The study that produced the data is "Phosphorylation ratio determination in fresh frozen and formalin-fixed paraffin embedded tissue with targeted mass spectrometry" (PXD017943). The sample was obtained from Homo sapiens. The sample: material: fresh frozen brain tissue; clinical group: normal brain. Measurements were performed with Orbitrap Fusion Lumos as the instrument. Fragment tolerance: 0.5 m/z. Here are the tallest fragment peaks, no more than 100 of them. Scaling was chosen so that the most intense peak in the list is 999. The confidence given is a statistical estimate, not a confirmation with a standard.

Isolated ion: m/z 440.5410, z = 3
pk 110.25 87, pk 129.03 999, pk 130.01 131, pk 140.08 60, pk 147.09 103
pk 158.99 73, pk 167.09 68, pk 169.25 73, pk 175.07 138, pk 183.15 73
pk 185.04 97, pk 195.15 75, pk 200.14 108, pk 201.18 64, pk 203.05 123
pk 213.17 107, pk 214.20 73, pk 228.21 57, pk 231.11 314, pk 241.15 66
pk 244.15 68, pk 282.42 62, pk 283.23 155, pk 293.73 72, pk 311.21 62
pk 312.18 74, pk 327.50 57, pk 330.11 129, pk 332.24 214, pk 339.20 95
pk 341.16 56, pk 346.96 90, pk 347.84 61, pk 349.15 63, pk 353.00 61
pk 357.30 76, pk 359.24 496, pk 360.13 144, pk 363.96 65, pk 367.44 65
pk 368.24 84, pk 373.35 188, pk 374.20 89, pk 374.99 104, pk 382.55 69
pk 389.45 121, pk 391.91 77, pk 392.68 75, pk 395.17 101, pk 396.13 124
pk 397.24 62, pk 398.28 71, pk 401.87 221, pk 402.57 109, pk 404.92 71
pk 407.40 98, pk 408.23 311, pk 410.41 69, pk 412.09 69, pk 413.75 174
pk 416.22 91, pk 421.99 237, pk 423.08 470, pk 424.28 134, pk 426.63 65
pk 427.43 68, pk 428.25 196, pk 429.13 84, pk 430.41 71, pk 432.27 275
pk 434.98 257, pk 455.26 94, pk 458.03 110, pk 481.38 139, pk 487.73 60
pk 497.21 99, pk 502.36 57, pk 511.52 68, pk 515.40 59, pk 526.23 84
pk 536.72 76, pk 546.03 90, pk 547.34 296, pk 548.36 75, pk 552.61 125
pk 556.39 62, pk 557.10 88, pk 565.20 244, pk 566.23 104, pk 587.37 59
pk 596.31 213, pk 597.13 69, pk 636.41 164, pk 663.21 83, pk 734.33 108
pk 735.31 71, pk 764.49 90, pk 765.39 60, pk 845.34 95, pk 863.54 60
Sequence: KTEVQAHS(+79.97)PSR (90%); KTEVQAHSPS(+79.97)R (10%)
PTMs: phosphorylation on S8
Elemental formula: C51H87N18O21P
Calculated mass: 1318.6031 Da
Protein match: Microtubule-associated protein 2 (MAP2, P11137)
Precursor neutral mass: 1318.601 Da
Fragment annotation (best match): 359.24 = y3 or b3 | 408.23 = p-H3PO4+++ | 332.24 = y5++ | 596.31 = y10++ | 428.25 = y4-H3PO4 | 481.38 = y8++ or b8++ | 175.07 = y1 | 734.33 = y6 | 546.03 = y9++ | 110.25 = immonium H | 526.23 = y4 | 663.21 = y5 | 293.73 = b5++ | 244.15 = y2-H2O